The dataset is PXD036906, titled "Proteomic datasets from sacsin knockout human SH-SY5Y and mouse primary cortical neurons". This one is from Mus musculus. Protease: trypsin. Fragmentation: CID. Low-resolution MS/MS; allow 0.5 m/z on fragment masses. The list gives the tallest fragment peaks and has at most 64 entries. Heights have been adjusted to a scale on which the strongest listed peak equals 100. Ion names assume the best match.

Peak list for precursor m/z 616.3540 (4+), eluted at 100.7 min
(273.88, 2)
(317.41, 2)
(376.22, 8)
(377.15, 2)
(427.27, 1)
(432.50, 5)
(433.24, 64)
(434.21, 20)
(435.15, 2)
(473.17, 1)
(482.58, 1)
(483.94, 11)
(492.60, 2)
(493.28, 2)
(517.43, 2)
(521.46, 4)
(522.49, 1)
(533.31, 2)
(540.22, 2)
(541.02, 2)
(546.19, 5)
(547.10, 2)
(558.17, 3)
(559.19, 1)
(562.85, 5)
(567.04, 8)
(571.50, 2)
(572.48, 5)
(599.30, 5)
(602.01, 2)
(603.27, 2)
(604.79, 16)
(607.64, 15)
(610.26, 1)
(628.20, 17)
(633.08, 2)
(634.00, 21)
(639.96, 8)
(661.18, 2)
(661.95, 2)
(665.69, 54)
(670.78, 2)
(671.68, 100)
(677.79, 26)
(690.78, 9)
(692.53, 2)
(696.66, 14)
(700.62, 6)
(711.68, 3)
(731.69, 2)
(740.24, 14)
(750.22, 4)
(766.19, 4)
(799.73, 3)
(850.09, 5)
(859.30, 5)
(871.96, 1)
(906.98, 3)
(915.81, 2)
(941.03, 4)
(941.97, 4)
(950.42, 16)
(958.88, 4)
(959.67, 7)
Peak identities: 376.22 (y1) | 377.15 (y1 M+1) | 433.24 (y2) | 434.21 (y2 M+1) | 546.19 (y3) | 547.10 (y3 M+1) | 558.17 (b3) | 559.19 (b3 M+1) | 604.79 (y9 2+) | 628.20 (b10 2+) | 740.24 (y12 2+) | 950.42 (b16-H2O 2+ or b16-NH3 2+)
Best match: (tmt)-QLSPESLGTLQFGELSLGK(tmt)
ID confidence: 99%
Modifications: a TMT 6/10/11-plex tag on the N-terminus and a TMT 6/10/11-plex tag on K19
Calculated monoisotopic mass: 2461.3834 Da
Mass error: +1.4 ppm
Cleavages seen: 6 of 18
Residues the ladder does not order: Q1-S3, P4-L7, G8-L10, Q11-S16